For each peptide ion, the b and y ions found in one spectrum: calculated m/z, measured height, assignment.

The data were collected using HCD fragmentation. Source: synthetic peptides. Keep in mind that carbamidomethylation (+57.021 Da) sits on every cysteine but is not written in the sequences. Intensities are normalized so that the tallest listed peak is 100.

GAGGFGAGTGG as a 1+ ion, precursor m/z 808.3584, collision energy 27
(362.167 33) <y5>
(390.177 49) <b5>
(447.199 100) <b6>
(566.257 36) <y7>
(575.257 92) <b8>
(623.278 41) <y8>
(676.305 87) <b9>
(733.326 68) <b10>

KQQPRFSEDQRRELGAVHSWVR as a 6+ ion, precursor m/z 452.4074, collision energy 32
(175.119 54) <y1>
(230.637 4) <y3(2+)>
(257.161 16) <b2>
(274.153 16) <y4(2+)>
(274.187 68) <y2>
(342.682 23) <y5(2+)>
(385.219 7) <b3>
(427.735 4) <y7(2+)>
(436.741 3) <b7(2+)>
(437.242 4) <y11(3+)>
(460.267 63) <y3>
(489.276 2) <y12(3+)>
(501.262 5) <b8(2+)>
(512.788 2) <y9(2+)>
(531.962 9) <y13(3+)>
(547.299 100) <y4>
(558.775 23) <b9(2+)>
(570.305 3) <y14(3+)>
(600.315 12) <b14(3+)>
(613.319 2) <y15(3+)>
(619.322 3) <b15(3+)>
(642.329 5) <y16(3+)>
(643.001 10) <b16(3+)>
(676.024 3) <b17(3+)>
(684.358 6) <y5>
(818.423 2) <y20(3+)>
(899.969 2) <b14(2+)>
(911.485 2) <y8>

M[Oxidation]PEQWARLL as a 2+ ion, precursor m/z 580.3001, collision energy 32
(132.102 7) <y1>
(245.095 23) <b2>
(245.186 8) <y2>
(374.138 18) <b3>
(393.735 2) <y6(2+)>
(401.287 27) <y3>
(458.211 16) <b7(2+)>
(472.324 81) <y4>
(502.197 5) <b4>
(506.782 43) <y8(2+)>
(514.753 6) <b8(2+)>
(658.404 80) <y5>
(688.276 3) <b5>
(759.313 2) <b6>
(786.462 100) <y6>
(915.505 68) <y7>
(1012.557 51) <y8>

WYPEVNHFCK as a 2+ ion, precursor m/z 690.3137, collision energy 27
(147.113 2) <y1>
(307.143 3) <y2>
(350.150 14) <b2>
(454.212 3) <y3>
(515.742 100) <y8(2+)>
(591.271 3) <y4>
(597.274 9) <y9(2+)>
(705.314 5) <y5>
(804.382 6) <y6>
(933.425 4) <y7>
(1030.477 73) <y8>
(1193.541 2) <y9>

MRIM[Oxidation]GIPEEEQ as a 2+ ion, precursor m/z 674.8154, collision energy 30
(147.076 52) <y1>
(276.119 9) <y2>
(288.149 2) <b2>
(359.691 1) <b6(2+)>
(405.162 4) <y3>
(408.217 2) <b7(2+)>
(537.260 2) <b9(2+)>
(548.268 5) <b4>
(605.290 6) <b5>
(631.257 59) <y5>
(718.374 100) <b6>
(944.469 12) <b8>
(1073.512 18) <b9>
(1202.554 18) <b10>

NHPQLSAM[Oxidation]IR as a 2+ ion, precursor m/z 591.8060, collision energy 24
(175.119 2) <y1>
(252.109 90) <b2>
(349.162 1) <b3>
(466.255 23) <y8(2+)>
(477.220 1) <b4>
(506.276 1) <y4>
(534.785 9) <y9(2+)>
(590.305 2) <b5>
(593.308 4) <y5>
(706.392 3) <y6>
(834.450 2) <y7>
(931.503 100) <y8>

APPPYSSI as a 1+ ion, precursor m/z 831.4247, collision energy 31
(169.097 21) <b2>
(219.134 1) <y2>
(266.150 10) <b3>
(363.203 3) <b4>
(526.266 3) <b5>
(566.282 11) <y5>
(613.298 3) <b6>
(663.335 100) <y6>
(760.388 39) <y7>